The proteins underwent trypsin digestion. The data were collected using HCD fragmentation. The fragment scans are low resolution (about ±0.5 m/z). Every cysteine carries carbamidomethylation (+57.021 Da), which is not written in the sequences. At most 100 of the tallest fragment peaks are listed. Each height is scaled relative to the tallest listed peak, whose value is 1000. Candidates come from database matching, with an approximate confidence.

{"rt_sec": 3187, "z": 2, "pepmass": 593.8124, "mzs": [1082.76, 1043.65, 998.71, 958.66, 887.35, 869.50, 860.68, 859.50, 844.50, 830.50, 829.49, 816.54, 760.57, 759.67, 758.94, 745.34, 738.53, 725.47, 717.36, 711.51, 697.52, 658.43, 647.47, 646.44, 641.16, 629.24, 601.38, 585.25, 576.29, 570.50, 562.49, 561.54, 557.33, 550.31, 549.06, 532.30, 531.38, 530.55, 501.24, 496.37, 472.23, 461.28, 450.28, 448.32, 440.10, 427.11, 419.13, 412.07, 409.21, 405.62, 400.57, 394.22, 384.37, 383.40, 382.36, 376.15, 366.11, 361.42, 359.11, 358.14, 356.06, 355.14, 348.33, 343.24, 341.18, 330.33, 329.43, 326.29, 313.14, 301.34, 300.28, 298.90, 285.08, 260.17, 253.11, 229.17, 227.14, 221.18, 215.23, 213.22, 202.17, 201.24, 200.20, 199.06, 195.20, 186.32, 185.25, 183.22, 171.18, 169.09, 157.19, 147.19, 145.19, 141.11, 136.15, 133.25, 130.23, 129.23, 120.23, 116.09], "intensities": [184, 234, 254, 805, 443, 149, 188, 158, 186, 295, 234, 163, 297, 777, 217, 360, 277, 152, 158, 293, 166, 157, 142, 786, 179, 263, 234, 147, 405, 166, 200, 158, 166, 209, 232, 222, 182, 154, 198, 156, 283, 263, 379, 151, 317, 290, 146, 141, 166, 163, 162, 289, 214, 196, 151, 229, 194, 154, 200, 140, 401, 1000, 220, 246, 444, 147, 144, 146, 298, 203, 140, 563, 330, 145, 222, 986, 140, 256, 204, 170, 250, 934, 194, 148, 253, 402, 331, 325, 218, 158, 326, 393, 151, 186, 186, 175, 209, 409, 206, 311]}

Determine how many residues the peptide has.
Length: 12 residues.

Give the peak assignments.
y4+: 461.28
y5+ +A: 532.30
y6+ +N: 646.44
y7+ +L: 759.67
y8+ +A: 830.50
y9+ +G: 887.35
y10+ +A: 958.66
b2+ +DL: 229.17
b3+ +A: 300.28
y1-H2O+: 157.19
a2+: 201.24
y6+ isotope: 647.47
y7+ isotope: 760.57

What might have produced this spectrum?
DLAGALNAGQTR (0.99)

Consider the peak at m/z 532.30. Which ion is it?
Peak m/z 532.30 -> y5+: the last 5 residues (AGQTR), charge 1+.

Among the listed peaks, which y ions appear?
y4, y5, y6, y7, y8, y9 and y10.